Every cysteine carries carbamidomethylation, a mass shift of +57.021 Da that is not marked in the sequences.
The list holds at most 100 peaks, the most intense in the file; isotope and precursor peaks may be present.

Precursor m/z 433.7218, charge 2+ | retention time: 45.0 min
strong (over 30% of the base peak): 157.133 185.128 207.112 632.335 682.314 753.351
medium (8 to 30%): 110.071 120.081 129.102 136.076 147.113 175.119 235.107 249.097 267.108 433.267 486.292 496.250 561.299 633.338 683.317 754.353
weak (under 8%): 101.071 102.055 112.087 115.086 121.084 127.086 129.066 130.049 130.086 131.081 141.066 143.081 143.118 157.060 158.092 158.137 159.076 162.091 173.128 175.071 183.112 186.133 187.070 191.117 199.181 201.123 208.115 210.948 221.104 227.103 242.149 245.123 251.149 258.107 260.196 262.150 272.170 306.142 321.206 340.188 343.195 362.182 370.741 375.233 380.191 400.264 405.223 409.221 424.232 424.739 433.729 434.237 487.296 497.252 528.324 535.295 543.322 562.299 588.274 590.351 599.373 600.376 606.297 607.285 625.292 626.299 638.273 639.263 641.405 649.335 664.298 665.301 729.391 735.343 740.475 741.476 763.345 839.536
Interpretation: LAGESFSR (firm)
Precursor mass error: -0.4 ppm
Matched intensity: 61%
Bonds covered: 7 of 7
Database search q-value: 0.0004
Observed mass: 865.429 Da
Explained peaks: int AG-CO 101.071; imm. E 102.055; imm. R-NH3 112.087; imm. F 120.081; imm. F isotope 121.084; int AG 129.066; a2 157.133; y1-NH3 158.092; a2 isotope 158.137; int GE-CO 159.076; y1 175.119; b2 185.128; b2 isotope 186.133; int GE 187.070; int SF-CO 207.112; int SF-CO isotope 208.115; int SF 235.107; b3 242.149; y2-NH3 245.123; int AGE 258.107; y2 262.150; y3 409.221; y4 496.250; y4 isotope 497.252; y5-H2O 607.285; y5 625.292; y5 isotope 626.299; y6-H2O 664.298; y6-H2O isotope 665.301; y6 682.314; y6 isotope 683.317; y7-H2O 735.343; y7 753.351; y7 isotope 754.353

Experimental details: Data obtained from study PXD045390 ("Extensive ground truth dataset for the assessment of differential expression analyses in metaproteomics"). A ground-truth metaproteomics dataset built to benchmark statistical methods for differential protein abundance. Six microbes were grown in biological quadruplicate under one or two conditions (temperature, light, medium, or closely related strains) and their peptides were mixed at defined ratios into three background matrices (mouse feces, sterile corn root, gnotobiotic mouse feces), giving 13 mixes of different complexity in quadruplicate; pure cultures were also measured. Protease for the digest: trypsin. Fragmentation by HCD; spectra measured on Orbitrap Exploris 480.